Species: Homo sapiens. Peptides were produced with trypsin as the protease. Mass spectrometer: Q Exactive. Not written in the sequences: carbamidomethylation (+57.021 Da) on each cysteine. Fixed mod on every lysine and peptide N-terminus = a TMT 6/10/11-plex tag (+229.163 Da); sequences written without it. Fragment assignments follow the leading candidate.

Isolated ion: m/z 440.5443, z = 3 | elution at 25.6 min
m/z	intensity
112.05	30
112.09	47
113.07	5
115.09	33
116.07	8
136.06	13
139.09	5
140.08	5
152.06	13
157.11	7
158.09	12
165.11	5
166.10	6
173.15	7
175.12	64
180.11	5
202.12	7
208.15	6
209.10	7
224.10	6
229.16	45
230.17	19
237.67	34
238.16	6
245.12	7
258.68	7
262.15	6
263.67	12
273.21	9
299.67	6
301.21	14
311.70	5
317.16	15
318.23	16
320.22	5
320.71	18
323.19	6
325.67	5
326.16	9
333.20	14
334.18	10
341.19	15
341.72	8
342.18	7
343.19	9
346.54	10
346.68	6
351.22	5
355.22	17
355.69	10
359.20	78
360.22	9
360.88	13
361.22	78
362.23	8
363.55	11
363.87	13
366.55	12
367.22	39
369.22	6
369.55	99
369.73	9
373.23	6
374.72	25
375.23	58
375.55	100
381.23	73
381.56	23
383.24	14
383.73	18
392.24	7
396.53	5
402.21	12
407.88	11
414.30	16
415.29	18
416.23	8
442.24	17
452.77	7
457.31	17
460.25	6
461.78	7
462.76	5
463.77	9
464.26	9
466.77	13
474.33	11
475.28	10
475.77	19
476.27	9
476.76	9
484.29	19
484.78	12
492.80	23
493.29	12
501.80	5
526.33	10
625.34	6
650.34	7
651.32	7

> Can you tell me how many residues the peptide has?
The peptide is 8 residues long.

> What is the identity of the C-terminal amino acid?
Arginine, i.e. R.

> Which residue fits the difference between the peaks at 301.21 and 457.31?
The gap is 156.10, which matches arginine (R), residue mass 156.10.

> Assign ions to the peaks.
R-NH3 immonium = 112.09; y1-H2O = 157.11; y1-NH3 = 158.09; y1 = 175.12; y3++ = 180.11; b2++ = 229.16; intact tag = 230.17; y2-NH3 = 245.12; y2 = 262.15; b3-H3PO4++ = 263.67; a1 = 273.21; y5-H3PO4++ = 299.67; b1 = 301.21; y3-H2O = 341.19; b4-H3PO4++ = 341.72; y3-NH3 = 342.18; y3 = 359.20; parent-H3PO4+++ = 407.88; y4-H3PO4 = 442.24; b2 = 457.31; b3-H3PO4 = 526.33

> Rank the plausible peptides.
ARS(ph)RT(ph)PSR (prob. 99%)

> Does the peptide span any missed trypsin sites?
Yes, 2: after R2 and R4.